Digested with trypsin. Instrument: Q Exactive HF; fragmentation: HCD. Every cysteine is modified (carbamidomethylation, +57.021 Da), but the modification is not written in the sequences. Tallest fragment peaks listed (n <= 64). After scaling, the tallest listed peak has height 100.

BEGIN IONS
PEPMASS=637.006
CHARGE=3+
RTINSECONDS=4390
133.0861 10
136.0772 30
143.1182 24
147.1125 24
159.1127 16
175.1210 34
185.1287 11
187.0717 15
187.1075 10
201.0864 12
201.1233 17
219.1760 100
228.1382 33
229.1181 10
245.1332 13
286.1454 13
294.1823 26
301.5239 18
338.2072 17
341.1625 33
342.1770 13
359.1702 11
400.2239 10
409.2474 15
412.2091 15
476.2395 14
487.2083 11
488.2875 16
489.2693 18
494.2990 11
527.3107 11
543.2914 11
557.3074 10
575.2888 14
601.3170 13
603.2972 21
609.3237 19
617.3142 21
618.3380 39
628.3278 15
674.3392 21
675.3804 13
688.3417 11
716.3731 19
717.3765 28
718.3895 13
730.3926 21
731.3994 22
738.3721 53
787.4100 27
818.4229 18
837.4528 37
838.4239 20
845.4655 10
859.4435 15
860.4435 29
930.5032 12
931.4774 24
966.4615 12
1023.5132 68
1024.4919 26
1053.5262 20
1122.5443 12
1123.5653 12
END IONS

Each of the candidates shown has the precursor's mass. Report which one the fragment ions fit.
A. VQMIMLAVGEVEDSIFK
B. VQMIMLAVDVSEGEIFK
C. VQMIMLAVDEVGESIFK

Option A, VQMIMLAVGEVEDSIFK.

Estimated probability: 99%
Interpreted peaks: 147.11: y1, 228.14: b2, 294.18: y2, 341.16: b3-H2O, 359.17: b3, 494.30: y4, 603.30: b5, 609.32: y5, 716.37: b6, 738.37: y6, 787.41: b7, 966.46: y8, 1023.51: y9